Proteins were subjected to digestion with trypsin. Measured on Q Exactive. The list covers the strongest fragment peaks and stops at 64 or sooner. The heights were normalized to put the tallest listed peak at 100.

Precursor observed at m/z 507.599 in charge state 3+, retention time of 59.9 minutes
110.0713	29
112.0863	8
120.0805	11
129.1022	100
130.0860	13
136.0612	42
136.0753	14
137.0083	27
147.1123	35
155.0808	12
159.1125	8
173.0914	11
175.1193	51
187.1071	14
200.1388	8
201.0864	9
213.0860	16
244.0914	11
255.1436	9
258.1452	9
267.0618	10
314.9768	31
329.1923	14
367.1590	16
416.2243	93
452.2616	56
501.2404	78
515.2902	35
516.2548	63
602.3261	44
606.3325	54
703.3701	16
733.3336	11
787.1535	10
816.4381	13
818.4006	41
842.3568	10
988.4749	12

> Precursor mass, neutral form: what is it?
The m/z less the proton mass (1.00728), all multiplied by 3, is 1519.775 Da.

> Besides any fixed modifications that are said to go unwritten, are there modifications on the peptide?
The answer is no.

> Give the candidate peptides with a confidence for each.
RPPTPGPDTSVSGPR
Confidence: confident, 99%

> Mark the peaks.
  112.0863 immonium R-NH3
  155.0808 int. PG
  159.1125 int. SV-CO
  175.1193 y1
  187.1071 int. SV
  213.0860 int. PD
  255.1436 y2-NH3
  329.1923 y3
  367.1590 int. PGPD
  416.2243 y4
  452.2616 b4
  515.2902 y5
  602.3261 y6
  606.3325 b6
  703.3701 y7
  818.4006 b8
  988.4749 b10-H2O

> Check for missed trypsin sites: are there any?
The peptide contains none.

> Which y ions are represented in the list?
y1, y3, y4, y5, y6 and y7.